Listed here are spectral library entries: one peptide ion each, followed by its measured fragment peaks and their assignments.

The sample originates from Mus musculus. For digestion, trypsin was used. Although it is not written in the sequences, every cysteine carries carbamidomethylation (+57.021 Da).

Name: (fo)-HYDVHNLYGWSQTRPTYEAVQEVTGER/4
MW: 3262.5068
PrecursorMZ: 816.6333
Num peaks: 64
101.071 10 imm. Q
110.072 20 imm. H
120.081 7
129.102 7
130.065 6
136.076 22 imm. Y
159.092 20 imm. W
166.061 14 b1+
175.119 20 y1+
201.087 12 int EA
228.134 7 int NL
245.077 7
249.160 9
340.643 11 b5++
360.104 9
361.183 14 y3+
397.664 52 b6++
400.698 15 y7-H2O++
411.185 7
431.228 7
440.210 17
444.150 19 b3+
454.206 28 b7++
462.230 30 y4+
473.185 8
543.219 13 b4+
561.301 29 y5+
564.246 7 b9++
673.266 6
680.279 12 b5+
690.342 37 y6+
724.726 11
759.675 9
763.388 7
764.394 8
779.081 9
794.318 11 b6+
801.378 14 y7-NH3+
818.398 43 y7+
860.440 69
861.443 100
907.408 13 b7+
915.030 7
917.463 10 y8+
960.503 10
972.533 9
975.978 19 y17++
1069.022 10 y18++
1070.464 7 b8+
1074.521 10
1075.543 14
1086.590 15
1097.532 36 y19++
1127.489 9 b9+
1138.517 18 b18++
1165.523 7 b19-NH3++
1174.044 17
1174.537 30
1179.073 22 y20++
1179.561 35
1204.580 8
1223.562 6 b20++
1224.059 11 b20++ 13C
1319.617 11
Estimated confidence: probable, 85%

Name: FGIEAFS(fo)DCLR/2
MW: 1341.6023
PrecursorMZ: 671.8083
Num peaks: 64
102.055 14 imm. E
110.072 28
120.081 100 imm. F
124.040 7
129.102 47
130.065 8
130.087 10
136.076 36
143.118 21 int GI-CO
147.113 13
159.091 60
169.134 9
171.113 17 int GI
173.129 14
175.119 30 y1+
177.102 7 a2+
183.149 16
185.165 7
199.180 6
201.087 6 int EA
201.122 12
205.097 34 b2+
211.144 8
215.139 14 int IE-CO
217.136 7
223.107 7
227.175 7
229.118 7
243.133 17 int IE
245.132 11
261.156 9
273.160 8
282.181 12
283.105 10
314.171 7 int IEA
318.181 12 b3+
351.203 7
369.214 7
413.277 7
423.174 10
424.161 21
441.187 25
448.233 32 y3+
452.161 7
469.183 20
550.267 13
563.257 10 y4+
658.359 6
678.287 39 y5+
719.421 42
743.384 6
760.402 48
779.347 28
825.355 64 y6+
832.506 19
850.388 15
873.495 9
896.393 90 y7+
931.578 10
979.428 15
1007.415 16
1025.435 94 y8+
1138.519 7 y9+
1195.543 18 y10+
Estimated confidence: probable, 90%